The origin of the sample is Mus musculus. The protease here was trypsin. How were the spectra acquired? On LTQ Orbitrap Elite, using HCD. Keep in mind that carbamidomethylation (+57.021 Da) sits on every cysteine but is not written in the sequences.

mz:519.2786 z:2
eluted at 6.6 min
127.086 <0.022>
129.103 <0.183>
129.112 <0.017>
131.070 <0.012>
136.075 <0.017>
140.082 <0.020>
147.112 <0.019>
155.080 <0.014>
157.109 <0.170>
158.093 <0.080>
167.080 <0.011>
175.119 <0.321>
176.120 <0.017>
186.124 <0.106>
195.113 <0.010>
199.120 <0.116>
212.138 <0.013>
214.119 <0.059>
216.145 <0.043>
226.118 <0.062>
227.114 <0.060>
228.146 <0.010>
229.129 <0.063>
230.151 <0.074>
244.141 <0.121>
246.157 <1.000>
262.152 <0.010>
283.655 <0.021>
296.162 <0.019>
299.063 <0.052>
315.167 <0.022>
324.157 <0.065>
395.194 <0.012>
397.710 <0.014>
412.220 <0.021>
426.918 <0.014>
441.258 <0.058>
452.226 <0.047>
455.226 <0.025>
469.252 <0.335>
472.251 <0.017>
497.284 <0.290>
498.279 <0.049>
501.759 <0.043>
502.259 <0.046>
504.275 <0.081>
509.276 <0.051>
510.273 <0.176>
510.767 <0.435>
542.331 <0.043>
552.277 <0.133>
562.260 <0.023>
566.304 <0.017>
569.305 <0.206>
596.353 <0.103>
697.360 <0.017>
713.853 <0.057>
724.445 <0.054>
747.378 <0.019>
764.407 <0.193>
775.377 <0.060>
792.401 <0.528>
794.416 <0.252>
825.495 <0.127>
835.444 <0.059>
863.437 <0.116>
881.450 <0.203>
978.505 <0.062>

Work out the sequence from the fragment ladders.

From precursor m/z 519.2786 and charge 2+, the neutral mass comes to 1036.543 Da.

y-ion series, C-terminus onward, starting at 19.018 (water plus a proton):
y1 175.119: +156.101 = R
y2 246.157: +71.038 = A
y4 472.251: +226.094 = tentatively E + P, order unknown
y5 569.305: +97.054 = P
y6 697.360: +128.055 = Q
y7 794.416: +97.056 = P
y8 881.450: +87.034 = S
Delta mass, final y ion to intact peptide (MH+): 156.10 = R

In the b series, reading runs from the N-terminus and begins at a proton (1.007):
b2 244.141: +243.134 = tentatively D + K, or R + S, order unknown
b4 469.252: +225.111 = tentatively P + Q, order unknown
b5 566.304: +97.052 = P
b7 792.401: +226.097 = tentatively E + P, order unknown
b8 863.437: +71.036 = A
Interval from the last b ion to the full peptide (MH+ less H2O): 156.10 = R

What the steps support is RSPQP<226.097>AR; they leave the rest open.

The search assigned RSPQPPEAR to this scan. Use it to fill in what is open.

226.097: PE, 226.095 by calculation
Its calculated mass is 1036.541 Da, and the precursor gives 1036.543.

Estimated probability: 99%
Matched peaks: y2+ 246.157, b7+ 792.401, parent-NH3++ 510.767, b4+ 469.252, y1+ 175.119, y7+ 794.416, y5+ 569.305, y8+ 881.450, a7+ 764.407, parent-H2O++ 510.273, y1-H2O+ 157.109, y5-NH3+ 552.277, b2+ 244.141, b8+ 863.437, y1-NH3+ 158.093, PPE internal 324.157, y2-NH3+ 229.129, PQ internal 226.118, b7-NH3+ 775.377, b2-NH3+ 227.114, a8+ 835.444, a4+ 441.258, b4-NH3+ 452.226, a2+ 216.145, y4-NH3+ 455.226, b5++ 283.655, b5+ 566.304, a1+ 129.112, y1+ 13C 176.120, y6+ 697.360, y4+ 472.251, y7++ 397.710, PPEA internal 395.194, y2-H2O+ 228.146, PP internal 195.113